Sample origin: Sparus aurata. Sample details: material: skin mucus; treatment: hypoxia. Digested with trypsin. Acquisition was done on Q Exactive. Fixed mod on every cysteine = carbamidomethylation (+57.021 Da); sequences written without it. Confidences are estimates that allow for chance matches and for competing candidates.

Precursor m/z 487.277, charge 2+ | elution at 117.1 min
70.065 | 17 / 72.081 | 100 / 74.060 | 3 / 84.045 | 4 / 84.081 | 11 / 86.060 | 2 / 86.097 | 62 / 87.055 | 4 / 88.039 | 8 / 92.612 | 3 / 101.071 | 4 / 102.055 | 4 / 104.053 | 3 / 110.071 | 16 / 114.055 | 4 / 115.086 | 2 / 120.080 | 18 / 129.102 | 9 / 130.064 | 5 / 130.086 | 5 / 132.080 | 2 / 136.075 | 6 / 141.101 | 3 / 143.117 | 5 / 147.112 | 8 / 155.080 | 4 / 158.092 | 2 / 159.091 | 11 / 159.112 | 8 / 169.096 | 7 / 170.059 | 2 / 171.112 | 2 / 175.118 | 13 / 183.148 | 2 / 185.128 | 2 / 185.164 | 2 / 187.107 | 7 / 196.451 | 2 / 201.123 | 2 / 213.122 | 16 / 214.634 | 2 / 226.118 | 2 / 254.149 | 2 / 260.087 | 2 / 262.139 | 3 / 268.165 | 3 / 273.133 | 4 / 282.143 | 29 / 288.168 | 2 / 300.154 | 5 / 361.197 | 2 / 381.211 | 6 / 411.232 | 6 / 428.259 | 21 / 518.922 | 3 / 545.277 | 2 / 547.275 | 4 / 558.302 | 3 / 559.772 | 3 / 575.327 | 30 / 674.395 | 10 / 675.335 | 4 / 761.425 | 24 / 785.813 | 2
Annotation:
y1+ +R	175.118
y4+ +PGV	428.259
y4++	214.634
y5+ +F	575.327
y5++	288.168
y6+ +V	674.395
y7+ +S	761.425
b1+ +[Acetyl]-A	114.055
b2+ +V	213.122
b3+ +S	300.154
y1-NH3+	158.092
y4-NH3+	411.232
y5-NH3+	558.302
b3-H2O+	282.143
b4-H2O+	381.211
a1+	86.060
a2+	185.128
internal PG	155.080
internal VS-CO	159.112
internal VS-H2O	169.096
internal VS	187.107
internal PGV	254.149
Imm-P	70.065
Imm-V	72.081
Imm-F	120.080
Call: [Acetyl]-AVSVFPGVR, probability 99%
Mods: acetylation on the N-terminus
Monoisotopic mass: 972.5393 Da
Intensity explained: 60%
Bond coverage: 6 of 8
Source protein: Histone-arginine methyltransferase CARM1 (CARM1, A0A671UKE5)
Protein's organism: Sparus aurata
Residues whose order the peaks leave open: P6-V8